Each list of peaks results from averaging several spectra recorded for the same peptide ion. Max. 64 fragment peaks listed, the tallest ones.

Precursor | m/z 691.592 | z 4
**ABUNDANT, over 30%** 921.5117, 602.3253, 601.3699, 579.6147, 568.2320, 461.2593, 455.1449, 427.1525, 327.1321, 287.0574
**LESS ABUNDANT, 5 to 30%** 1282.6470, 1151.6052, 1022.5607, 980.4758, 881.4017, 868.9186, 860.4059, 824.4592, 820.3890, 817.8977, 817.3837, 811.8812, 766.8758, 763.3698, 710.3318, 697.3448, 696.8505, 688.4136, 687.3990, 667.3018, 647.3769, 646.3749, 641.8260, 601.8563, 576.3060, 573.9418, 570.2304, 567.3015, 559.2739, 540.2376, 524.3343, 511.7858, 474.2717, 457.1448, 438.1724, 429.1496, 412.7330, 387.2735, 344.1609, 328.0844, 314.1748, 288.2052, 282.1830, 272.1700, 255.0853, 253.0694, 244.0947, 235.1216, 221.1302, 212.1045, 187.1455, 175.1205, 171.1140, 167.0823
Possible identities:
1) QDGVRC(cam)VIVPNDQMETPHYHVLR (near certain)
Modifications: carbamidomethylation on C6
Formula: C118H187N37O36S2
Monoisotopic mass: 2762.3381 Da
Protein match: Ribonuclease E (rne, P21513)
Interpreted peaks: 175.1205 y(1) | 288.2052 y(2) | 387.2735 y(3) | 524.3343 y(4) | 687.3990 y(5) | 824.4592 y(6) | 412.7330 y(6)²⁺ | 921.5117 y(7) | 461.2593 y(7)²⁺ | 1022.5607 y(8) | 511.7858 y(8)²⁺ | 1151.6052 y(9) | 576.3060 y(9)²⁺ | 1282.6470 y(10) | 641.8260 y(10)²⁺ | 763.3698 y(12)²⁺ | 820.3890 y(13)²⁺ | 868.9186 y(14)²⁺ | 579.6147 y(14)³⁺ | 244.0947 b(2) | 567.3015 y(9)-H2O²⁺ | 696.8505 y(11)-H2O²⁺ | 697.3448 y(11)-NH3²⁺ | 811.8812 y(13)-NH3²⁺ | 860.4059 y(14)-NH3²⁺ | 327.1321 int PND | 688.4136 y(5) 13C

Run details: The sample analysed here came from Escherichia coli. Fragmentation | HCD.